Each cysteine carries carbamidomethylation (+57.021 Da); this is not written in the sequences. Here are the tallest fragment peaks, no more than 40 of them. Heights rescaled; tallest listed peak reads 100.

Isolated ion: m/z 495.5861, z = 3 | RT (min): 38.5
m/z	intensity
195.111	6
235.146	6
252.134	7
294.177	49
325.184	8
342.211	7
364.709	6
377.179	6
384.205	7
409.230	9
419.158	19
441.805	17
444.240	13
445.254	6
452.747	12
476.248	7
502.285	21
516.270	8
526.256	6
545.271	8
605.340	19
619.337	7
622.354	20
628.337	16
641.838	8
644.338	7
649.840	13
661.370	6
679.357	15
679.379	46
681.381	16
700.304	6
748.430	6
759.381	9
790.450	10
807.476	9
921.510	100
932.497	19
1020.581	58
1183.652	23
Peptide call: EGDYVNKGQSLFK
Assignment confidence: 99%
Modified residues: none
Elemental formula: C66H101N17O22
Matched intensity: 63%
Backbone bonds with an ion: 8 of 12
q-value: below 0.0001
Precursor neutral mass: 1483.736 Da
Peaks accounted for: 921.510 (y8); 1020.581 (y9); 294.177 (y2); 679.379 (y6); 1183.652 (y10); 502.285 (y9-NH3^2+); 622.354 (y5); 605.340 (y5-NH3); 649.840 (y11^2+); 452.747 (y8-NH3^2+); 790.450 (y7-NH3); 807.476 (y7); 342.211 (int(VNK)); 476.248 (int(QSLF)); 661.370 (y6-H2O); 377.179 (int(YVN))

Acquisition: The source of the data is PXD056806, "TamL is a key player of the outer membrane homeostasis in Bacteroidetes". Sample origin: Flavobacterium johnsoniae. Recorded for this sample: medium: CYE medium. The peptides come from proteins digested with trypsin. The mass spectrometer used for acquisition was timsTOF Pro.